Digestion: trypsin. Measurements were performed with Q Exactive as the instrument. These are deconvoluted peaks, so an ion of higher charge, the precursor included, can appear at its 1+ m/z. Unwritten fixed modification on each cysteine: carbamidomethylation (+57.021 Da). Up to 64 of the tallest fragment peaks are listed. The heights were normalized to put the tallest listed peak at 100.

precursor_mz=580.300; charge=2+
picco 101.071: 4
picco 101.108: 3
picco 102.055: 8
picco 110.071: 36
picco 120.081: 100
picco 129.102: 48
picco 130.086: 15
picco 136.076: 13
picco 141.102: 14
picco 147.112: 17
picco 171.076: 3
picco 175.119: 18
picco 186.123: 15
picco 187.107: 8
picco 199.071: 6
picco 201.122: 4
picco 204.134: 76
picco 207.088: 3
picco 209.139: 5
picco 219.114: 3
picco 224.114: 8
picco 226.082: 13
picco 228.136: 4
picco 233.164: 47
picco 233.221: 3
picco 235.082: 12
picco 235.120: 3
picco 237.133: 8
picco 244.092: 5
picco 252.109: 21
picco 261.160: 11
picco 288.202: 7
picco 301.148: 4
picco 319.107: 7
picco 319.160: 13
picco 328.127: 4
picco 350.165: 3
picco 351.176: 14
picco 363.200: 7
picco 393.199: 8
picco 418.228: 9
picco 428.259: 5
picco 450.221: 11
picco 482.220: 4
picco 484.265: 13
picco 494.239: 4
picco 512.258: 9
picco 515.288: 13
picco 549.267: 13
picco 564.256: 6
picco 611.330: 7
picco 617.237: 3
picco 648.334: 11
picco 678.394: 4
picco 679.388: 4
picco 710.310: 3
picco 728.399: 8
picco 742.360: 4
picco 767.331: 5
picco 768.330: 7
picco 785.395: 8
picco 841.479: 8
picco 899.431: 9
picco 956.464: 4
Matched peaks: 147.112 [y1] | 204.134 [y2] | 319.160 [y3] | 418.228 [y4] | 549.267 [y5] | 648.334 [y6] | 785.395 [y7] | 393.199 [y7^2] | 899.431 [y8] | 450.221 [y8^2] | 261.160 [b2] | 512.258 [b4] | 611.330 [b5] | 742.360 [b6] | 956.464 [b8] | 129.102 [y1-H2O] | 130.086 [y1-NH3] | 186.123 [y2-H2O] | 187.107 [y2-NH3] | 301.148 [y3-H2O] | 494.239 [b4-H2O] | 233.164 [a2] | 484.265 [a4] | 209.139 [internal-HV-CO] | 224.114 [internal-NH-CO] | 237.133 [internal-HV] | 252.109 [internal-NH] | 351.176 [internal-NHV] | 101.108 [K immonium] | 110.071 [H immonium] | 120.081 [F immonium]
Candidate sequences:
#1 FINHVMVDGK (confident)
PTMs: none
Calculated monoisotopic mass: 1158.5856 Da
Share of listed intensity explained: 72%
Cleavages seen: 8 of 9
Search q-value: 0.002
Observed mass: 1158.585 Da
Order not fixed by the main ion series: F1-I2